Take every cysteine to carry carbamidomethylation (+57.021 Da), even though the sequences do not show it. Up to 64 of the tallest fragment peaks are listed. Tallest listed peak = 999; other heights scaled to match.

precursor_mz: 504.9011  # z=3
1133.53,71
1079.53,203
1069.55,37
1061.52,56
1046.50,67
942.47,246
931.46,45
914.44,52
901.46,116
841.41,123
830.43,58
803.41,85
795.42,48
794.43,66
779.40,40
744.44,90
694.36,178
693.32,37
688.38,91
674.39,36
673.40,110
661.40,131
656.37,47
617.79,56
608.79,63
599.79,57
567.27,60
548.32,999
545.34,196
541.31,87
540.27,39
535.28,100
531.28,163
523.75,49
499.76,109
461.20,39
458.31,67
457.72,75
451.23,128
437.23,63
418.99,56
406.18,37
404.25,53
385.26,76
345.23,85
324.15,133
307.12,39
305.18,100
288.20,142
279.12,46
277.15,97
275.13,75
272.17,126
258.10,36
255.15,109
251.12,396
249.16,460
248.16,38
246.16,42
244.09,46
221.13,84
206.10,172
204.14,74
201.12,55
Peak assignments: no ion series assigned
First choice: not identified
Neutral mass: 1511.681 Da

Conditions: organism=Galleria mellonella. The sample: material: saliva; time: larva; medium: beeswax. Proteins were cut into peptides with trypsin. Tandem mass spectra were obtained on Q Exactive HF.